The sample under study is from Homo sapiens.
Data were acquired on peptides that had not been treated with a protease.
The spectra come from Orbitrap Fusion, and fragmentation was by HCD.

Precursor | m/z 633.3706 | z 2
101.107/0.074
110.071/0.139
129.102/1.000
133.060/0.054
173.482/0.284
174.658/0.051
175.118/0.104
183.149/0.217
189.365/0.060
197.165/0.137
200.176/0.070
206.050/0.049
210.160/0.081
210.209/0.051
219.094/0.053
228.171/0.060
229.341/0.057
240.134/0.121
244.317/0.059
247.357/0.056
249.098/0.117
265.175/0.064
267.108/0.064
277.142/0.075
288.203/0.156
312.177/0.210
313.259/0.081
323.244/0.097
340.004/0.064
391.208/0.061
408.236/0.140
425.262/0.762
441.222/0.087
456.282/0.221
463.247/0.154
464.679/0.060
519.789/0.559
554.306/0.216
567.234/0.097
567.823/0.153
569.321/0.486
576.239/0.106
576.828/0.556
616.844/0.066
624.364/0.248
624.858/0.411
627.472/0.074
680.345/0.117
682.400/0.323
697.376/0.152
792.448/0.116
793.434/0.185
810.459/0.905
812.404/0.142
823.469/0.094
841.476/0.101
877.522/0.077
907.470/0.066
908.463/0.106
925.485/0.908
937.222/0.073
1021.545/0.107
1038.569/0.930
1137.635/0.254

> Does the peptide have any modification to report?
None.

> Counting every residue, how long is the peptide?
It contains 10 residues.

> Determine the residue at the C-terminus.
L/I, leucine or isoleucine.

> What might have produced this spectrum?
KVLDQKEHRL, firm, 99%

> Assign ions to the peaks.
a1 = 101.107, H immonium = 110.071, a2 = 200.176, b2-H2O = 210.160, b2 = 228.171, int EH-H2O = 249.098, int EH = 267.108, y2 = 288.203, a3 = 313.259, b3-H2O = 323.244, y3-NH3 = 408.236, y3 = 425.262, b4 = 456.282, y7++ = 463.247, y8++ = 519.789, y4 = 554.306, b9++ = 567.823, y9++ = 569.321, precursor-H2O++ = 624.364, precursor-NH3++ = 624.858, y5 = 682.400, y6-H2O = 792.448, y6-NH3 = 793.434, y6 = 810.459, b7-H2O = 823.469, b7 = 841.476, y7-H2O = 907.470, y7-NH3 = 908.463, y7 = 925.485, y8-NH3 = 1021.545, y8 = 1038.569, y9 = 1137.635

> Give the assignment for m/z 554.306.
The signal at m/z 554.306 corresponds to y4, namely the last 4 residues (EHRL), charge 1+.